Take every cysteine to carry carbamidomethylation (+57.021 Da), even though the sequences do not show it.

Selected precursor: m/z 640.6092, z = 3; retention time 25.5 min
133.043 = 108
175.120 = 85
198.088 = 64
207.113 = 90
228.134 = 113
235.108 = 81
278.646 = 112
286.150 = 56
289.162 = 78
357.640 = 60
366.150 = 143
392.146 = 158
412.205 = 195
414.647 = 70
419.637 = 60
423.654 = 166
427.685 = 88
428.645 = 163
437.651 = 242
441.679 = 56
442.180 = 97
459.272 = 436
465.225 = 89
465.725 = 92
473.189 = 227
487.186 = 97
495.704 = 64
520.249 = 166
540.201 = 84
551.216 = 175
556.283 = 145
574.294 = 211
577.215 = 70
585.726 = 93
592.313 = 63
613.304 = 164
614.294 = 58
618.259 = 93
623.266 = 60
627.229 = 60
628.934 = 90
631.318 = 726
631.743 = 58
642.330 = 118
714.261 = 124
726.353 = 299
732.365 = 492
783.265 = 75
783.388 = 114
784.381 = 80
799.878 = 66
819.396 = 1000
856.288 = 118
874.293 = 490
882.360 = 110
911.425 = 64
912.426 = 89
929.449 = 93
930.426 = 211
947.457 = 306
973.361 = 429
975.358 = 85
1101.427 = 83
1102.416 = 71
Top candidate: CNGHASSCVQSTGDGINR, 99%
Molecular formula: C72H118N28O30S2
Theoretical neutral mass: 1918.8010 Da
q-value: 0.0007
Protein match: Lam-2 (WBGene00276112, A0A2A6CR85)
Measured neutral mass: 1918.806 Da
Stretches of unproven order: C1-A5, G15-I16
Interpreted peaks: [(133.043, "a1"), (175.120, "y1"), (228.134, "internal-VQ"), (278.646, "y5-H2O 2+"), (289.162, "y2"), (357.640, "b7 2+"), (428.645, "b8-H2O 2+"), (437.651, "b8 2+"), (459.272, "y4"), (465.225, "y9-H2O 2+"), (465.725, "y9-NH3 2+"), (487.186, "b9 2+"), (540.201, "b5"), (551.216, "b10 2+"), (556.283, "y5-H2O"), (574.294, "y5"), (585.726, "b11-H2O 2+"), (613.304, "y6-H2O"), (614.294, "y6-NH3"), (627.229, "b6"), (631.318, "y6"), (714.261, "b7"), (732.365, "y7"), (819.396, "y8"), (856.288, "b8-H2O"), (874.293, "b8"), (929.449, "y9-H2O"), (930.426, "y9-NH3"), (947.457, "y9"), (973.361, "b9"), (1101.427, "b10")]

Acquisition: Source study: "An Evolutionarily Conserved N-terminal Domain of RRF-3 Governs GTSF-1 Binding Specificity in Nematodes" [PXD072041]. The study's record names Caenorhabditis briggsae and Pristionchus pacificus. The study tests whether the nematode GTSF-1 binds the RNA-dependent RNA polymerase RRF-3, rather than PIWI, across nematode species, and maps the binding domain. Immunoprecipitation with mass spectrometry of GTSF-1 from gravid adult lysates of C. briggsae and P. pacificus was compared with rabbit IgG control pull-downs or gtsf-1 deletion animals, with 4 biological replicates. Experimental condition: material: whole animals (gravid adults); genotype: wild type; treatment: IgG control (rabbit IgG); time: adult; extract: immunoprecipitation. Proteins were cut into peptides with trypsin. Acquisition details: instrument Q Exactive Plus, fragmentation HCD.